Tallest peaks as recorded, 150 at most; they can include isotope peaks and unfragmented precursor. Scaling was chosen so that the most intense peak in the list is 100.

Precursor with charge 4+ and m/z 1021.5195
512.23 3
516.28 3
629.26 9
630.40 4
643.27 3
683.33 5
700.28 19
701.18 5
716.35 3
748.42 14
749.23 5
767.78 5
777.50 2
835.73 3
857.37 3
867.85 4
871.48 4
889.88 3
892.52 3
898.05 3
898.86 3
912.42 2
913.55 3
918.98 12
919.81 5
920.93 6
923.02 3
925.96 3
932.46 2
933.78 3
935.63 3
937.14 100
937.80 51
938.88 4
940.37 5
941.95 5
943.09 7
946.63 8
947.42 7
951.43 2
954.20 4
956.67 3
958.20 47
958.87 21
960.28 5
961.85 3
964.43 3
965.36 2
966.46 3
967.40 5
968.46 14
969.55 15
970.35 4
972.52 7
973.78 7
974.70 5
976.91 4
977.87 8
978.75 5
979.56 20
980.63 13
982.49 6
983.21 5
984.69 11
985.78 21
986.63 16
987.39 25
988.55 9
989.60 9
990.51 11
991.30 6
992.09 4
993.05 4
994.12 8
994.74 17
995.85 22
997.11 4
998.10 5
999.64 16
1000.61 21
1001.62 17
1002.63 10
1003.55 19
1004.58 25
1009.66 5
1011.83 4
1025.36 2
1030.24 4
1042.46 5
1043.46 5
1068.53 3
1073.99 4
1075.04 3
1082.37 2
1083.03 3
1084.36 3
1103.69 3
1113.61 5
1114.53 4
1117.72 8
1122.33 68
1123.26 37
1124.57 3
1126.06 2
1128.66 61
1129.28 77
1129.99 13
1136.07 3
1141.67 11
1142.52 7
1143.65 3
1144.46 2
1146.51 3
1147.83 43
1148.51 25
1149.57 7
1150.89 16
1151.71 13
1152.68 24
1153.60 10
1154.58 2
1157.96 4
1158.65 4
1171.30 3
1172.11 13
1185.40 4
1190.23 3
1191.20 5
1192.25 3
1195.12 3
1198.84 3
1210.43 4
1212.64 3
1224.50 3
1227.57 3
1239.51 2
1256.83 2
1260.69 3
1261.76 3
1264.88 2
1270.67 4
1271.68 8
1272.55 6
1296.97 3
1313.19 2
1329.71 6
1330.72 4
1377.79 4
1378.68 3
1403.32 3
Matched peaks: y19²⁺ 1122.33; y24³⁺ 918.98; y30³⁺ 1128.66; b4 516.28; b5 +L 629.26; b6 +A 700.28; b18²⁺ 969.55; b9-H2O 1004.58; b6+i 701.18
Proposed peptide: LTDE[Carbamidomethyl]LAPPKPPLPEGEVPPPRPPPPEEKDEEFPEQK
Confidence: 0.10
Other possibilities: LTD[Carbamidomethyl]ELAPPKPPLPEGEVPPPRPPPPEEKDEEFPEQK (0.10); [Carbamidomethyl]-LTDELAPPKPPLPEGEVPPPRPPPPEEKDEEFPEQK (0.05)
The site of the modification is ambiguous.
Neutral mass: 4082.049 Da

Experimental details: Digestion protease: trypsin. Fragmentation type: CID. Fragment masses are of low resolution, good to about 0.5 m/z.